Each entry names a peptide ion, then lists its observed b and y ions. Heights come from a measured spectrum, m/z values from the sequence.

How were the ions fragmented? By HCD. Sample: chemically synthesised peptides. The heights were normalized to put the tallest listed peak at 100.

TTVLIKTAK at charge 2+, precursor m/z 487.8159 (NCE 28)
147.113 (11) (y1)
203.103 (64) (b2)
218.150 (5) (y2)
280.692 (1) (y5(2+))
302.171 (19) (b3)
319.198 (17) (y3)
337.234 (6) (y6(2+))
379.245 (1) (b7(2+))
386.768 (62) (y7(2+))
414.763 (1) (b8(2+))
415.255 (14) (b4)
437.292 (31) (y8(2+))
447.293 (27) (y4)
528.339 (3) (b5)
560.377 (57) (y5)
656.434 (2) (b6)
673.461 (100) (y6)
757.482 (2) (b7)
772.529 (93) (y7)
828.519 (2) (b8)
873.577 (7) (y8)

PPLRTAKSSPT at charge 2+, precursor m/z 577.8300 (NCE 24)
120.066 (1) (y1)
217.118 (100) (y2)
304.150 (17) (y3)
308.197 (2) (b3)
382.742 (5) (b7(2+))
391.182 (4) (y4)
426.259 (3) (b8(2+))
464.298 (3) (b4)
469.775 (28) (b9(2+))
518.301 (48) (b10(2+))
519.277 (4) (y5)
529.304 (55) (y10(2+))
636.383 (6) (b6)
691.362 (2) (y7)
764.478 (19) (b7)
847.463 (2) (y8)
851.510 (9) (b8)
938.542 (41) (b9)
960.547 (4) (y9)
1057.600 (13) (y10)

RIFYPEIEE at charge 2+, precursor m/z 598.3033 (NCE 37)
148.060 (18) (y1)
270.192 (1) (b2)
277.103 (3) (y2)
290.666 (1) (b4(2+))
339.192 (1) (b5(2+))
390.187 (1) (y3)
417.261 (6) (b3)
580.324 (33) (b4)
616.282 (1) (y5)
677.377 (2) (b5)
806.420 (100) (b6)
919.504 (10) (b7)
1048.546 (7) (b8)

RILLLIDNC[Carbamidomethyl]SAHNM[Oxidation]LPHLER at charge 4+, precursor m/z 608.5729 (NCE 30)
175.119 (8) (y1)
304.162 (4) (y2)
326.182 (14) (y5(2+))
383.277 (14) (b3)
388.198 (5) (y9(3+))
417.246 (11) (y3)
440.887 (3) (y11(3+))
494.231 (13) (y12(3+))
496.361 (54) (b4)
513.263 (9) (y8(2+))
532.245 (15) (y13(3+))
554.305 (10) (y4)
556.318 (9) (b9(2+))
570.588 (11) (y14(3+))
581.793 (28) (y9(2+))
609.445 (100) (b5)
617.311 (12) (y10(2+))
651.357 (42) (y5)
660.828 (35) (y11(2+))
703.882 (6) (b12(2+))
722.529 (19) (b6)
740.843 (15) (y12(2+))
760.904 (7) (b13(2+))
764.441 (23) (y6)
797.864 (19) (y13(2+))
834.421 (12) (b14(2+))
837.556 (22) (b7)
855.378 (44) (y14(2+))
911.920 (13) (y15(2+))
951.599 (9) (b8)
1025.520 (8) (y8)